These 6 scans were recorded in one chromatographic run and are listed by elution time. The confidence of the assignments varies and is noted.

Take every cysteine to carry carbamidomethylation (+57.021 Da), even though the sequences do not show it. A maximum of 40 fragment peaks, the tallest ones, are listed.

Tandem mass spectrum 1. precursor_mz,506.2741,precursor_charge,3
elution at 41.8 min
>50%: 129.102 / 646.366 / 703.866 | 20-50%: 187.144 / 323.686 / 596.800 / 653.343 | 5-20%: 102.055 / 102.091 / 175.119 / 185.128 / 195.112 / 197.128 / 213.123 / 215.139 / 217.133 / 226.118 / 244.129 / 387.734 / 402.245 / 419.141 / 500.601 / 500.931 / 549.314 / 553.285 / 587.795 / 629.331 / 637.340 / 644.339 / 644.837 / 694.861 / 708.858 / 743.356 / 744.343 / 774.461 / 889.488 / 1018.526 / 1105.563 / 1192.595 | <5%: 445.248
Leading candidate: KT[Dehydrated]ISSEDKPFNLR
Probability correct: 90%
Error: -2.7 ppm
Bonds covered: 11 of 12
Order not shown by the fragments: N11-L12
Interpreted peaks:
y1+	175.119
y3+	402.245
y4+	549.314
y5+	646.366
y5++	323.686
y6+	774.461
y6++	387.734
y7+	889.488
y7++	445.248
y8+	1018.526
y9+	1105.563
y9++	553.285
y10+	1192.595
y10++	596.800
y11++	653.343
y12++	694.861
b7+	743.356
y10-H2O++	587.795
y11-H2O++	644.339
b2-NH3+	195.112
parent-NH3+++	500.601
int. T[Dehydrated]I	197.128
int. DK	244.129
int. SSED	419.141
immonium E	102.055
parent-NH3+++ isotope	500.931
y11-H2O++ isotope	644.837

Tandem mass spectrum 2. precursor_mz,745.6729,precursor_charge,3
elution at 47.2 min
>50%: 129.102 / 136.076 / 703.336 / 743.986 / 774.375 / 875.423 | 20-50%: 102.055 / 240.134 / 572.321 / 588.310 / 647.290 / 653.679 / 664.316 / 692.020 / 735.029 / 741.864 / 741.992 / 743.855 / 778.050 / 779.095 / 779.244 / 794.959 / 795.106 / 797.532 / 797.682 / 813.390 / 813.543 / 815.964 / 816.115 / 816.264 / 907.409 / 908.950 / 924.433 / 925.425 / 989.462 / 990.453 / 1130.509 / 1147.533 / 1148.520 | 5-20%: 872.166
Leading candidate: QHGNIGGPYYGTN[Deamidated]TADTGTGPR
Probability correct: 80%
Interpreted peaks:
y6+	588.310
y7+	703.336
y8+	774.375
y9+	875.423
y10+	990.453
y12+	1148.520
b7+	664.316
b9+	924.433
y12-H2O+	1130.509
b7-NH3+	647.290
b9-NH3+	907.409
immonium Y	136.076

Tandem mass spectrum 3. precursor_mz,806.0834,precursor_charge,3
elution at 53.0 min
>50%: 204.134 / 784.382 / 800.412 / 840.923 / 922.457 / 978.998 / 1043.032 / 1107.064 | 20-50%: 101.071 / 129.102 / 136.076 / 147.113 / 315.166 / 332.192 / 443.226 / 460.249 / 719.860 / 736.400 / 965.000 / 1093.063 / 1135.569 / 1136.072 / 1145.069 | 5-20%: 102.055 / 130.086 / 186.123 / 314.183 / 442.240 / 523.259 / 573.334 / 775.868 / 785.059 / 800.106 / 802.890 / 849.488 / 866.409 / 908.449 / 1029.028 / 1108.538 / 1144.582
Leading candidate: N[Ammonia-loss]ALRRPSYTNGPQEIYIQQGK
Probability correct: 15%
Competing matches: NALRRPSYTN[Ammonia-loss]GPQEIYIQQGK, 15%; NALRRPSYTNGPQ[Ammonia-loss]EIYIQQGK, 5%
The peaks do not settle the modification site.
Interpreted peaks (first sequence):
y1+	147.113
y2+	204.134
y3+	332.192
y4+	460.249
y5+	573.334
y6+	736.400
y7+	849.488
b13++	719.860
b14++	784.382
b15++	840.923
b16++	922.457
b17++	978.998
b18++	1043.032
b19++	1107.064
b20++	1135.569
y1-H2O+	129.102
y1-NH3+	130.086
y2-H2O+	186.123
y3-H2O+	314.183
y3-NH3+	315.166
y4-H2O+	442.240
y4-NH3+	443.226
b14-NH3++	775.868
parent-NH3+++	800.412
immonium Q	101.071
immonium E	102.055
immonium Y	136.076
b20++ isotope	1136.072

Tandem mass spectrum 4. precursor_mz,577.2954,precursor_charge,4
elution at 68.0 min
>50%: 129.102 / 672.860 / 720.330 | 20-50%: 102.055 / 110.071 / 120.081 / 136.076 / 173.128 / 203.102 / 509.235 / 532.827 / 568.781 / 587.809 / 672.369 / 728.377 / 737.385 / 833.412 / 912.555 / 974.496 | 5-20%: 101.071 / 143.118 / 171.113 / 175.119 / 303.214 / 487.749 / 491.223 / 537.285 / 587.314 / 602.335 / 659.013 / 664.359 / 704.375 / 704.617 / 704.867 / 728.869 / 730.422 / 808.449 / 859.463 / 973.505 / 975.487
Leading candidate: EHLEPNLEGLTVDEAIQN[Deamidated]KR
Probability correct: 90%
Competing matches: EHLEPNLEGLTVDEAIQ[Deamidated]NKR, 10%
The peaks do not settle the modification site.
Error: -1.1 ppm
Bonds covered: 11 of 19
Order not shown by the fragments: E1-E4, P5-N6, G9-L10, A15-N18
Interpreted peaks (first sequence):
y1+	175.119
y2+	303.214
y6+	730.422
y7+	859.463
y8+	974.496
y8++	487.749
y9++	537.285
y10++	587.809
y12++	672.860
y13++	737.385
b4+	509.235
b6+	720.330
b7+	833.412
y13-H2O++	728.377
y13-NH3++	728.869
b4-H2O+	491.223
a1+	102.055
int. GL-CO	143.118
int. GL	171.113
immonium Q	101.071
immonium H	110.071

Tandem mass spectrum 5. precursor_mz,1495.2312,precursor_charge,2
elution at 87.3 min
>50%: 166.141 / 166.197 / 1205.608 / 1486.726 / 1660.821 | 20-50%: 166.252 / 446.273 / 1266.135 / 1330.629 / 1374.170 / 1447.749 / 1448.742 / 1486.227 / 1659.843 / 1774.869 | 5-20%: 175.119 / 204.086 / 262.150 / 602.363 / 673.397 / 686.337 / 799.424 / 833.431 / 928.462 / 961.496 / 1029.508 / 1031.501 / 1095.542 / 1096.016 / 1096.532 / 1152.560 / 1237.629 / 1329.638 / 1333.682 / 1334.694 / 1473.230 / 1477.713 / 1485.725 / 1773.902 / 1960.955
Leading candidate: IESEGGLIETWNPN[Deamidated]N[Deamidated]KPFQCAGVALSR
Probability correct: 55%
Competing matches: IESEGGLIETWN[Deamidated]PN[Deamidated]NKPFQCAGVALSR, 35%
The peaks do not settle the modification site.
Interpreted peaks (first sequence):
y1+	175.119
y2+	262.150
y4+	446.273
y6+	602.363
y7+	673.397
y8+	833.431
y9+	961.496
y11+	1205.608
y12+	1333.682
y13+	1448.742
y15+	1660.821
y16+	1774.869
y17+	1960.955
y18++	1031.501
y19++	1096.016
y20++	1152.560
y22++	1237.629
y23++	1266.135
y24++	1330.629
y25++	1374.170
b7+	686.337
b8+	799.424
b9+	928.462
b10+	1029.508
b12+	1329.638
parent-H2O++	1486.227
parent-NH3++	1486.726
y12+ isotope	1334.694

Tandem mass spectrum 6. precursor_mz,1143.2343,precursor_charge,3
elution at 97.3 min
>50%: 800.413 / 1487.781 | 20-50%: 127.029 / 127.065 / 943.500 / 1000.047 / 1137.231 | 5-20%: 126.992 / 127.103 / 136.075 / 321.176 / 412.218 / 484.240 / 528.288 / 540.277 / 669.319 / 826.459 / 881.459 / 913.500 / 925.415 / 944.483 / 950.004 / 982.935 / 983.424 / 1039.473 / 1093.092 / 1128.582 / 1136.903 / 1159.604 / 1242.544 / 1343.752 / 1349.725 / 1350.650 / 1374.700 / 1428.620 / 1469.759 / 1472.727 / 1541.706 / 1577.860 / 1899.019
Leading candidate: RTPLMQVPVLVDLN[Deamidated]GNHLWVNCEQQYSSK with an M+1 precursor
Probability correct: 90%
Bonds covered: 10 of 28
Order not shown by the fragments: R1-Q6, P8-D12, G15-H17, V20-Q25, S27-K29
Interpreted peaks:
y3+	321.176
y4+	484.240
y10+	1242.544
y11+	1428.620
y12+	1541.706
y15++	925.415
y16++	982.935
y17++	1039.473
y23++	1350.650
b7+	826.459
b14+	1577.860
b17++	943.500
b18++	1000.047
b19++	1093.092
parent-H2O+++	1136.903
parent-NH3+++	1137.231
immonium Y	136.075

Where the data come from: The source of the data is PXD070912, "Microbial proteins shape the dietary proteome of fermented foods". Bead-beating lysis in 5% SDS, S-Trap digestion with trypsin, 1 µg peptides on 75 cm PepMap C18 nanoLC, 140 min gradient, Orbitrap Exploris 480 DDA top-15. Sample conditions: material: tempeh; extract: SDS lysate, S-Trap tryptic peptides. Protein digestion was performed with trypsin. Measured on Orbitrap Exploris 480 (HCD).